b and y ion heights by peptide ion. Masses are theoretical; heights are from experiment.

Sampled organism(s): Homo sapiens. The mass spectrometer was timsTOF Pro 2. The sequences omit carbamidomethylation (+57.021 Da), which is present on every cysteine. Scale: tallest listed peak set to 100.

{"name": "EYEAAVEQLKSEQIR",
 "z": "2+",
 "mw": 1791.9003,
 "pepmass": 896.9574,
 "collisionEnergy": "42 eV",
 "productMz": [416.262,422.156,493.193,545.304,564.230,632.336,663.298,760.431,792.341,873.515,920.400,1001.574,1033.484,1130.616,1229.685,1300.722],
 "h": [32,100,75,88,40,66,88,83,65,58,46,47,31,52,26,57],
 "ion": ["y3","b3","b4","y4","b5","y5","b6","y6","b7","y7","b8","y8","b9","y9","y10","y11"]}

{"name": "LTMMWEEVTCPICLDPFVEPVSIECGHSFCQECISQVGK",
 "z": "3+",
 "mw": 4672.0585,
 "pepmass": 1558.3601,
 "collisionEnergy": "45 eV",
 "productMz": [303.203,346.180,431.261,518.293,631.377,663.299,792.342,818.864,898.879,921.384,963.401,1019.943,1020.453,1048.509,1063.459,1121.501,1161.519,1208.540,1226.041,1275.575,1281.531,1349.109,1355.608,1397.635,1455.149,1491.668,1591.706,1651.699],
 "h": [49,59,29,62,43,44,14,62,76,69,66,35,43,49,61,70,59,40,59,45,68,51,36,100,32,17,31,7],
 "ion": ["y3","b3","y4","y5","y6","b5","b6","y14++","y15++","b7","y16++","y17++","b8","y9","y18++","b9","y20++","y10","y21++","y22++","b10","y23++","y11","y24++","y25++","b12","y27++","b13"]}

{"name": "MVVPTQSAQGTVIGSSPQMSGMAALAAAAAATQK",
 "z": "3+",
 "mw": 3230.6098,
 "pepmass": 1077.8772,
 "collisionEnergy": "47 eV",
 "productMz": [330.185,376.219,447.256,518.293,528.285,589.330,660.367,731.405,732.371,743.376,802.442,814.413,844.927,915.526,942.471,960.469,986.563,999.493,1017.011,1057.600,1100.541,1188.641,1245.662,1312.693,1332.694,1463.734,1543.778],
 "h": [56,37,27,35,21,55,66,59,29,55,57,63,75,73,26,51,71,38,29,56,36,34,100,28,33,18,25],
 "ion": ["b3","y3","y4","y5","b5","y6","y7","y8","y16++","b7","y9","b8","y18++","y10","b9","y21++","y11","b10","y22++","y12","b11","y13","y14","b13","y15","y16","b16"]}

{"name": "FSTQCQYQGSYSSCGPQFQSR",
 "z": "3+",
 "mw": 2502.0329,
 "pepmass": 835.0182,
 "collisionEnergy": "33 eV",
 "productMz": [235.108,262.151,381.698,390.210,410.209,464.214,490.224,533.740,537.278,577.256,624.245,658.788,665.337,702.304,730.815,752.303,762.389,794.844,819.411,876.376,915.367,940.405,979.441,1020.420,1043.425,1066.474,1100.447,1134.974,1153.505,1187.479,1316.569,1350.542,1403.601,1437.574,1460.622],
 "h": [28,32,45,15,57,30,54,37,100,46,21,38,30,33,30,30,62,26,86,27,18,24,49,49,19,48,9,24,28,17,23,26,27,13,11],
 "ion": ["b2","y2","y6++","y3","y7++","b4","y8++","y9++","y4","y10++","b5","y11++","y5","y12++","y13++","b6","y6","y14++","y7","y15++","b7","y16++","y8","y17++","b8","y9","b9","y19++","y10","b10","y11","b11","y12","b12","y13"]}